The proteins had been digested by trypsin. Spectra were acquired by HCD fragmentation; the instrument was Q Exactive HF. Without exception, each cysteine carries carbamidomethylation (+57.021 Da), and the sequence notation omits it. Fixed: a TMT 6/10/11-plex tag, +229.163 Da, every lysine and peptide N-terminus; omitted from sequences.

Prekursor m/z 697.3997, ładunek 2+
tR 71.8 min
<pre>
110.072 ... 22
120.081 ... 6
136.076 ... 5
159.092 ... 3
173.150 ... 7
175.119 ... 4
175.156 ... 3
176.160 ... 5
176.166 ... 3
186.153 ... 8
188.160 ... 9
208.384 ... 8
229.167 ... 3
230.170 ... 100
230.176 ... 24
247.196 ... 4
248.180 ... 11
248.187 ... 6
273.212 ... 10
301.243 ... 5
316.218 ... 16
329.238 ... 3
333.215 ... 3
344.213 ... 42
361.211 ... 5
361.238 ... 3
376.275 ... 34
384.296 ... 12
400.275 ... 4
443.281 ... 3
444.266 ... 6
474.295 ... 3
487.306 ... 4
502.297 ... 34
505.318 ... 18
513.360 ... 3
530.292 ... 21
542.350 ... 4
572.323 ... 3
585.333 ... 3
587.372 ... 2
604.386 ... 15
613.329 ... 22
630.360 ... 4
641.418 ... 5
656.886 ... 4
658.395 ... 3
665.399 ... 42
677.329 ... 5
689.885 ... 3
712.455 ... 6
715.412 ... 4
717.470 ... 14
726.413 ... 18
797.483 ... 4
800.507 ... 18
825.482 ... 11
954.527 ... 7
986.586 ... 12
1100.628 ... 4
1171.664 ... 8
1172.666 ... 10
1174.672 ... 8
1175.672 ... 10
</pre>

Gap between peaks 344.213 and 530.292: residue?
Gap 186.079: tryptophan (W), residue mass 186.079.

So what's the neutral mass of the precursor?
1392.785 Da, the result of (m/z minus 1.00728) times 2.

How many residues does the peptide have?
Residue count: 7.

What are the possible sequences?
NWM(+15.99)LVEK
Conf.: 0.99
Alternative assignments: none close

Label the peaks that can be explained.
376.275 = y1+ | 505.318 = y2+ | 604.386 = y3+ | 717.470 = y4+ | 344.213 = b1+ | 530.292 = b2+ | 677.329 = b3+ | 487.306 = y2-H2O+ | 800.507 = y5-CH4SO+ | 986.586 = y6-CH4SO+ | 613.329 = b3-CH4SO+ | 726.413 = b4-CH4SO+ | 825.482 = b5-CH4SO+ | 954.527 = b6-CH4SO+ | 316.218 = a1+ | 502.297 = a2+ | 665.399 = parent-CH4SO++ | 159.092 = imm W | 230.170 = tag ion

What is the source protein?
Adenosine kinase (ADK, P55263), residues 172 to 178.